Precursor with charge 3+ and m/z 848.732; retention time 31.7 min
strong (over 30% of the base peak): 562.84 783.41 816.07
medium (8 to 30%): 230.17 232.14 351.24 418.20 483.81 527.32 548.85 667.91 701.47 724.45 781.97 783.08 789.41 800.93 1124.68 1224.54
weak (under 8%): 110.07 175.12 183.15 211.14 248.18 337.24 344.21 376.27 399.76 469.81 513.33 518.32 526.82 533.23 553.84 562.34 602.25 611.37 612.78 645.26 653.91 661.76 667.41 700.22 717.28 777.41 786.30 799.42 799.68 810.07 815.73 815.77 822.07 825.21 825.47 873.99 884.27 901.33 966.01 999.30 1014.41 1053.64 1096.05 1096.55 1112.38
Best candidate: (tmt)-NK(tmt)PPASAPILDS(ph)DS(ph)DGEGR, probability 0.99
Modifications: a TMT 6/10/11-plex tag on the N-terminus, a TMT 6/10/11-plex tag on K2, phosphorylation on S12 and phosphorylation on S14; Monoisotopic mass: 2543.1712 Da; Explained intensity: 53%; Protein's organism: Danio rerio; Residues the ladder does not order: P4-A5, S12-D13, G16-E17
Peak assignments:
175.12	y1
183.15	int. PI-CO
211.14	int. PI
230.17	cleaved tag
232.14	y2
344.21	b1
351.24	b2++
399.76	b3++
418.20	y4
483.81	b5++
518.32	b6-H2O++
527.32	b6++
533.23	y5
553.84	b7-H2O++
562.84	b7++
602.25	y6-H3PO4
611.37	b8++
661.76	y12-H3PO4++
667.91	b9++
700.22	y6
701.47	b2
717.28	y7-H3PO4
724.45	b10++
781.97	b11++
816.07	p-H3PO4+++
873.99	b13-H3PO4++
884.27	y8-H3PO4
999.30	y9-H3PO4
1053.64	b6
1112.38	y10-H3PO4
1124.68	b7

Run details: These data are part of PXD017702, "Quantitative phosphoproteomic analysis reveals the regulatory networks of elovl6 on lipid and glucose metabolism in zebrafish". Taxonomy: Danio rerio. Conditions of this sample: material: liver; extract: IMAC phosphopeptide enrichment; tmt mix: wild type and elovl6 knockout livers. Digestion protease: trypsin. The mass spectrometer used was Q Exactive Plus, with HCD as the fragmentation method.